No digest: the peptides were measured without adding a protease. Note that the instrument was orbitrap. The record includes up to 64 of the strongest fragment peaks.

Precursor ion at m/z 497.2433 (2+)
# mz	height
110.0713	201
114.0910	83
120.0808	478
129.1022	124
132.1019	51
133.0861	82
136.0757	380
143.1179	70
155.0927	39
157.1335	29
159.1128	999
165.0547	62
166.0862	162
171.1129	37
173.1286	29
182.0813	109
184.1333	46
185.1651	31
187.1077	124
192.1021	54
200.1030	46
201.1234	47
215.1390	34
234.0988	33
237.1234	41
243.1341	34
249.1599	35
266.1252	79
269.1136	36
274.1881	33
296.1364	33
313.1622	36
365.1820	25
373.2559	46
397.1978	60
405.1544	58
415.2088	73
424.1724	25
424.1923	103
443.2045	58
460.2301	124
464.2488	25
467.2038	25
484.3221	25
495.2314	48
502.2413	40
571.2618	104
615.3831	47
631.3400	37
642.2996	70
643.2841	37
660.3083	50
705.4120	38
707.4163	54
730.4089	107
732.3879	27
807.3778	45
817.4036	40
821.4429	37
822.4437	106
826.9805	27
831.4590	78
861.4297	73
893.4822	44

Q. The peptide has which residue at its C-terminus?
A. It is phenylalanine (F).

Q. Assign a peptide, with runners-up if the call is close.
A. SVFGTHQAF
Chance of being right: 0.99

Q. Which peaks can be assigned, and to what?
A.
159.11 → a2
120.08 → Imm-F
110.07 → Imm-H
166.09 → y1
187.11 → b2
424.19 → internal GTHQ
266.13 → internal HQ
642.30 → y6-H2O
443.20 → internal FGTH
660.31 → y6
200.10 → internal QA
807.38 → y7
237.12 → y2
502.24 → y4
643.28 → y6-NH3
296.14 → internal GTH
365.18 → y3